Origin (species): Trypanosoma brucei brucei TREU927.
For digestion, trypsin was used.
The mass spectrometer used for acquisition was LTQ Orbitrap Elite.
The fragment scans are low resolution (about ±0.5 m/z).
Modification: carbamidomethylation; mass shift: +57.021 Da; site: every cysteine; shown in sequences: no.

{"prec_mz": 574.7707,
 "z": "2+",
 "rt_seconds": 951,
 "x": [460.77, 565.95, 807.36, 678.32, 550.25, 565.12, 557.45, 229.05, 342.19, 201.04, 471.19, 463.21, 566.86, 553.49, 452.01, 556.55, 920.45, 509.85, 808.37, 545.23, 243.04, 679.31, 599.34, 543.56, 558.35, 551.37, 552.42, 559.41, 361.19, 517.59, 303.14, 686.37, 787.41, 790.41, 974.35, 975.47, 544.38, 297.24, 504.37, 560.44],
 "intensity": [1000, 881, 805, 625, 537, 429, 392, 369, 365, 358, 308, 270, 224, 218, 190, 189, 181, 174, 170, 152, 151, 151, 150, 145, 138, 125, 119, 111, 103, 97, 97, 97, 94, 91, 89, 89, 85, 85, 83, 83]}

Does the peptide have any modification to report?
The answer is no.

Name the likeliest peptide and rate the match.
DLLEQSCQR [0.99]

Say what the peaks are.
201.04 [a2]; 229.05 [b2]; 303.14 [y2]; 342.19 [b3]; 460.77 [y7++]; 463.21 [y3]; 471.19 [b4]; 550.25 [y4]; 551.37 [y4 13C]; 565.95 [precursor-H2O++]; 599.34 [b5]; 678.32 [y5]; 679.31 [y5 13C]; 686.37 [b6]; 807.36 [y6]; 808.37 [y6 13C]; 920.45 [y7]; 974.35 [b8]

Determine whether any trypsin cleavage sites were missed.
No.

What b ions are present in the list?
b2, b3, b4, b5, b6 and b8.